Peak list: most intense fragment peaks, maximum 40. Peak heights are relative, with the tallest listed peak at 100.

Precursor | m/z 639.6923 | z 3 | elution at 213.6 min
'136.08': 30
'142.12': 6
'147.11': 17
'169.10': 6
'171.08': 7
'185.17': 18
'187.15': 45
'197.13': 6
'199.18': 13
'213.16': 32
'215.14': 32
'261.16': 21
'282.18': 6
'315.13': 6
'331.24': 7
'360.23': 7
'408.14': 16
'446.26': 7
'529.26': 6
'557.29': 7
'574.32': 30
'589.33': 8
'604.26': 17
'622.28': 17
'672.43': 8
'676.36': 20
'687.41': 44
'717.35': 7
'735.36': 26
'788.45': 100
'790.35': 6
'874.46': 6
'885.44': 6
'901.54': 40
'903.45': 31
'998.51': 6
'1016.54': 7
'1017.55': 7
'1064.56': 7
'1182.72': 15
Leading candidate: ITYEDLPAIITIQDAIK
Probability correct: 99%
Next best: -
Molecular formula: C88H145N19O28
Calculated monoisotopic mass: 1916.0506 Da
Error: +2.3 ppm
Cleavages seen: 11 of 16
Source protein: Xanthine dehydrogenase/oxidase (Xdh, Q00519)
Neutral mass: 1916.055 Da
Fragment ions:
'136.08': 30 <imm. Y>
'142.12': 6 <?>
'147.11': 17 <y(1)>
'169.10': 6 <int. PA>
'171.08': 7 <?>
'185.17': 18 <?>
'187.15': 45 <a(2)>
'197.13': 6 <b(2)-18>
'199.18': 13 <?>
'213.16': 32 <?>
'215.14': 32 <b(2)>
'261.16': 21 <?>
'282.18': 6 <int. LPA>
'315.13': 6 <int. QDA>
'331.24': 7 <y(3)>
'360.23': 7 <?>
'408.14': 16 <int. YED>
'446.26': 7 <y(4)>
'529.26': 6 <?>
'557.29': 7 <y(5)-17>
'574.32': 30 <y(5)>
'589.33': 8 <?>
'604.26': 17 <b(5)-18>
'622.28': 17 <b(5)>
'672.43': 8 <?>
'676.36': 20 <?>
'687.41': 44 <y(6)>
'717.35': 7 <b(6)-18>
'735.36': 26 <b(6)>
'788.45': 100 <y(7)>
'790.35': 6 <?>
'874.46': 6 <?>
'885.44': 6 <b(8)-18>
'901.54': 40 <y(8)>
'903.45': 31 <b(8)>
'998.51': 6 <b(9)-18>
'1016.54': 7 <b(9)>
'1017.55': 7 <b(9) 13C>
'1064.56': 7 <?>
'1182.72': 15 <y(11)>

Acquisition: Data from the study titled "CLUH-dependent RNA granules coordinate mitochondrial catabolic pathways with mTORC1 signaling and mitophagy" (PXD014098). Origin (species): Mus musculus. Sample details: material: primary hepatocytes; genotype: liver-specific Cluh knockout. Proteins were cut into peptides with trypsin. The spectra come from Q Exactive, and fragmentation was by HCD.